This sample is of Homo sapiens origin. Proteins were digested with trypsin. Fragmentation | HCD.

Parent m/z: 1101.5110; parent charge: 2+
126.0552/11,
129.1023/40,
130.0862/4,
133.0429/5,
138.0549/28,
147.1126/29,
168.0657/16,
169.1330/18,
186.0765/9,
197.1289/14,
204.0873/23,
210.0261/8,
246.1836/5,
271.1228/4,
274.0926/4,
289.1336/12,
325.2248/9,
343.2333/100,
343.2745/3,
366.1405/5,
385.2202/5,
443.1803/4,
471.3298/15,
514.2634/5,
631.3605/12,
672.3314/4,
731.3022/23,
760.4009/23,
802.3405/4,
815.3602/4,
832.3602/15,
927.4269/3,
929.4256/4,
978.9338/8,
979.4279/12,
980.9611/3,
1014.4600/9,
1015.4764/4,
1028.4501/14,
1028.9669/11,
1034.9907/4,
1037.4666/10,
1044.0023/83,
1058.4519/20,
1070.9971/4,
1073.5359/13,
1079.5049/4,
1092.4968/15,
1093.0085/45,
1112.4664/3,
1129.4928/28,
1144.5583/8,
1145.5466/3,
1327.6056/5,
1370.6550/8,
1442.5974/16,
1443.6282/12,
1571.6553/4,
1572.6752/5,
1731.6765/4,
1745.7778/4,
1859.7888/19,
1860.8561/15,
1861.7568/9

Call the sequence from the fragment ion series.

The precursor m/z of 1101.5110 at charge 2+ translates to a neutral mass of 2201.007 Da.

From a start of water plus a proton (19.018), the y ions read from the C-terminal end:
y1 147.1126: +128.0948 = K
y2 246.1836: +99.0710 = V
y3 343.2333: +97.0497 = P
y4 471.3298: +128.0965 = K
y5 631.3605: +160.0307 = C(+57.02)
y6 760.4009: +129.0404 = E
y ion 1073.5359: +313.1350 = an unassigned stretch
y ion 1144.5583: +71.0224 = A
y ion 1370.6550: +226.0967 = maybe E + P; order not shown
Interval from the last y ion to the full peptide (MH+): 831.36 = an unassigned stretch

We read the b series from the N-terminus, starting from a proton (1.007):
b ion 385.2202: +384.2129 = an unassigned stretch
b ion 514.2634: +129.0432 = E
b ion 672.3314: +158.0680 = maybe A + S, or G + T; order not shown
b ion 832.3602: +160.0288 = C(+57.02)
b ion 929.4256: +97.0654 = P
b ion 1058.4519: +129.0263 = E
b ion 1129.4928: +71.0409 = A
b ion 1327.6056: +198.1128 = maybe P + T; order not shown
b ion 1571.6553: +244.0497 = maybe D + E; order not shown
b ion 1731.6765: +160.0212 = C(+57.02)
b ion 1859.7888: +128.1123 = K
How far from the last b ion to MH+ minus water? 324.22 = an unassigned stretch

b 1327.6056 plus y 760.4009 differs from the neutral mass plus two protons by 115.02 = D

So far the sequence reads (384.2129 Da)E(158.0680 Da)C[+57.0215]PEA(198.1128 Da)DEC[+57.0215]KPVK, with masses in place of the unread parts.

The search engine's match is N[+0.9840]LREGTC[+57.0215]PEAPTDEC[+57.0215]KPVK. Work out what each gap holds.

N[+0.9840]LR weighs 384.212, for the gap of 384.2129.
GT weighs 158.069, for the gap of 158.0680.
PT weighs 198.100, for the gap of 198.1128.
Whole peptide: calculated 2201.009 Da, measured 2201.007.

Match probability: 99%
Peak assignments:
343.2333 → y3+
1044.0023 → y18++
1093.0085 → prec-NH3++
129.1023 → y1-H2O+
147.1126 → y1+
1129.4928 → b10+
731.3022 → internal PTDEC[+57.0215]K
760.4009 → y6+
1058.4519 → b9+
1859.7888 → b16+
169.1330 → internal PV-CO
1442.5974 → b13+
832.3602 → b7+
471.3298 → y4+
1092.4968 → prec-H2O++
197.1289 → internal PV
1028.4501 → b18++
1073.5359 → y9+
631.3605 → y5+
289.1336 → internal C[+57.0215]K
979.4279 → b17++ iso1
325.2248 → y3-H2O+
1144.5583 → y10+
1370.6550 → y12+
978.9338 → b17++
385.2202 → b3+
133.0429 → immonium C(cam)
514.2634 → b4+
246.1836 → y2+
1327.6056 → b12+
1571.6553 → b14+
672.3314 → b6+
1034.9907 → y18-H2O++
1731.6765 → b15+
130.0862 → y1-NH3+
443.1803 → internal PTDE
929.4256 → b8+
1112.4664 → b10-NH3+